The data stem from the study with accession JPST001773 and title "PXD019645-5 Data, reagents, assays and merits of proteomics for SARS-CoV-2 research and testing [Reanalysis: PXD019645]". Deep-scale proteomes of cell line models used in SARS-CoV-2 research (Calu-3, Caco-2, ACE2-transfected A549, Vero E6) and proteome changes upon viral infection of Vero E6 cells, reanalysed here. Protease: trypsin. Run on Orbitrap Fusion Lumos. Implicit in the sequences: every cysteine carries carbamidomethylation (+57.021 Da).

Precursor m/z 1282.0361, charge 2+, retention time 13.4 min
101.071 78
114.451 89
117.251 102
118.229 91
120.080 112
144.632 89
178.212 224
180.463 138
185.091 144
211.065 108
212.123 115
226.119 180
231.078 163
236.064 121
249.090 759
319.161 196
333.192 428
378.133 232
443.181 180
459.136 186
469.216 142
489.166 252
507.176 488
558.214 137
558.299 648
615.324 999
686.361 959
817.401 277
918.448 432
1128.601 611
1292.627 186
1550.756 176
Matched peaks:
y2 +WK	333.19
y4 +PQ	558.30
y5 +G	615.32
y6 +A	686.36
y7 +M	817.40
y8 +T	918.45
b2 +M[+15.9949]T	249.09
b3 +E	378.13
b4 +E	507.18
b2-CH4SO	185.09
b2-H2O	231.08
b4-H2O	489.17
internal PQ	226.12
internal GPQW	469.22
immonium Q	101.07
immonium F	120.08
First choice: M[+15.9949]TEEFDEDSGDYPLTMAGPQWK [0.99]
Theoretical neutral mass: 2562.0567 Da
Error: +0.4 ppm
Share of listed intensity explained: 70%
Observed mass: 2562.058 Da
Residues whose order the peaks leave open: M1-T2, F5-L14, P19-Q20, W21-K22